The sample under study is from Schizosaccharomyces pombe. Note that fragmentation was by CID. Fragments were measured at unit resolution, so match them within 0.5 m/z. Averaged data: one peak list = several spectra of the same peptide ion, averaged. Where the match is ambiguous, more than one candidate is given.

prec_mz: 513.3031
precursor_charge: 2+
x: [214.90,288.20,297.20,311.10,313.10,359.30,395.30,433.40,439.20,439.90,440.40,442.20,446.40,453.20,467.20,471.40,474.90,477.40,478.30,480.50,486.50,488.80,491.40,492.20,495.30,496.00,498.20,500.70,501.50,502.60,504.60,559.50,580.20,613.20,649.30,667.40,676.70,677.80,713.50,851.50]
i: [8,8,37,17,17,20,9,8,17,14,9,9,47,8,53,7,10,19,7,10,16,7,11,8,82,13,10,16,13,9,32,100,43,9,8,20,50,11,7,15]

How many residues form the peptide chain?
9 amino acid residues.

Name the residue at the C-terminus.
Arginine, written R.

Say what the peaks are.
y2	288.20
y3	359.30
y4	446.40
y5	559.50
b4	467.20
b5	580.20
b6	667.40
b8	851.50
y4-H2O^2+	214.90
b6-H2O	649.30
p-H2O^2+	504.60

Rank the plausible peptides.
E[Glu->pyro-Glu]ELILSALR
Confidence: 98%